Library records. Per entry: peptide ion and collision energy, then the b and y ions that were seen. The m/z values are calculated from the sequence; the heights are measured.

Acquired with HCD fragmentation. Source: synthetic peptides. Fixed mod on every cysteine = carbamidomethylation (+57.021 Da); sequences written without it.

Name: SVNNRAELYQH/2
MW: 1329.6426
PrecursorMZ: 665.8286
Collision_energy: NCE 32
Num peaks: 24
156.077 100 y1+
187.108 4 b2+
284.135 8 y2+
301.151 1 b3+
386.191 2 b7++
415.194 1 b4+
442.733 2 b8++
447.199 8 y3+
524.265 1 b9++
560.283 5 y4+
571.295 4 b5+
572.778 4 y9++
588.294 1 b10++
622.313 1 y10++
642.332 3 b6+
689.325 2 y5+
760.362 2 y6+
771.374 30 b7+
884.458 39 b8+
916.464 1 y7+
1030.506 4 y8+
1047.522 50 b9+
1144.549 6 y9+
1175.580 70 b10+

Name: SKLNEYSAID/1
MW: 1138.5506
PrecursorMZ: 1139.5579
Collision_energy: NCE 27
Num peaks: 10
216.134 3 b2+
329.218 2 b3+
443.261 5 b4+
572.304 21 b5+
735.367 35 b6+
811.347 3 y7+
822.399 22 b7+
893.436 55 b8+
924.431 4 y8+
1006.520 100 b9+

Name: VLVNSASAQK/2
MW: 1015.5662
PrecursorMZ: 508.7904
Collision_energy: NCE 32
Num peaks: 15
147.113 4 y1+
213.160 79 b2+
275.171 7 y2+
312.228 5 b3+
346.208 7 y3+
353.180 1 y7++
402.714 2 y8++
426.271 1 b4+
433.241 14 y4+
459.256 1 y9++
504.278 11 y5+
591.310 28 y6+
705.353 71 y7+
804.421 100 y8+
917.505 15 y9+

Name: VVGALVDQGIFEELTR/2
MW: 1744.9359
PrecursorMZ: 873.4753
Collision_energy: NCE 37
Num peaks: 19
175.119 23 y1+
199.144 34 b2+
256.166 68 b3+
276.167 11 y2+
327.203 40 b4+
389.251 22 y3+
440.287 21 b5+
518.293 27 y4+
539.355 1 b6+
647.336 14 y5+
794.404 42 y6+
907.488 14 y7+
964.510 59 y8+
1092.568 72 y9+
1207.595 100 y10+
1306.664 68 y11+
1419.748 27 y12+
1490.785 5 y13+
1547.806 28 y14+

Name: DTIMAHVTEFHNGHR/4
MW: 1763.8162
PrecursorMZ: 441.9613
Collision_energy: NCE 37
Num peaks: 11
175.119 100 y1+
310.654 26 y5++
312.178 20 y2+
369.199 20 y3+
384.188 22 y6++
483.242 59 y4+
548.768 18 y9++
767.370 21 y6+
997.460 51 y8+
998.461 22 b9+
1096.528 26 y9+

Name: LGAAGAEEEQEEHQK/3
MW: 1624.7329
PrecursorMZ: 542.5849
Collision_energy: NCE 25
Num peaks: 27
147.113 1 y1+
171.113 22 b2+
206.619 1 y3++
242.150 14 b3+
271.140 1 y4++
275.171 2 y2+
313.187 6 b4+
370.208 1 b5+
399.691 1 y6++
441.246 1 b6+
464.212 1 y7++
528.733 2 y8++
541.273 2 y4+
570.288 1 b7+
593.255 4 y9++
628.773 7 y10++
657.284 51 y11++
670.315 3 y5+
676.292 1 b13++
692.802 40 y12++
699.331 1 b8+
728.321 49 y13++
756.832 100 y14++
798.374 2 y6+
927.417 2 y7+
1056.459 2 y8+
1185.502 2 y9+

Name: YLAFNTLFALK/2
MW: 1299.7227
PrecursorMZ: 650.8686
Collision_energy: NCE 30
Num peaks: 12
147.113 11 y1+
260.197 8 y2+
277.155 60 b2+
331.234 9 y3+
348.192 32 b3+
478.302 16 y4+
591.386 4 y5+
692.434 14 y6+
806.477 28 y7+
953.545 37 y8+
1024.583 100 y9+
1137.667 11 y10+

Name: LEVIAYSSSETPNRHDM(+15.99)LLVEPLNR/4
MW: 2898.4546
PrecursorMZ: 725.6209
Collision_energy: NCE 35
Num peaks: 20
175.119 37 y1+
243.134 100 b2+
250.153 4 y4++
342.202 34 b3+
499.299 39 y4+
628.341 18 y5+
727.410 28 y6+
737.699 10 y19+++
792.053 16 y20+++
815.732 15 y21+++
840.494 15 y7+
853.427 14 y22+++
860.452 29 y14++
910.975 10 y15++
975.497 14 y16++
1019.013 9 y17++
1062.529 17 y18++
1106.045 21 y19++
1187.576 8 y20++
1223.095 8 y21++

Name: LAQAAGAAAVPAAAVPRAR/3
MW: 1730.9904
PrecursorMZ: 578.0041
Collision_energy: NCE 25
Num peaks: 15
185.128 8 b2+
313.187 18 b3+
384.224 15 b4+
454.775 12 y9++
455.261 17 b5+
504.309 5 y10++
512.283 5 b6+
539.828 18 y11++
575.346 37 y12++
610.865 24 y13++
639.375 100 y14++
674.894 63 y15++
710.413 56 y16++
774.442 12 y17++
809.960 6 y18++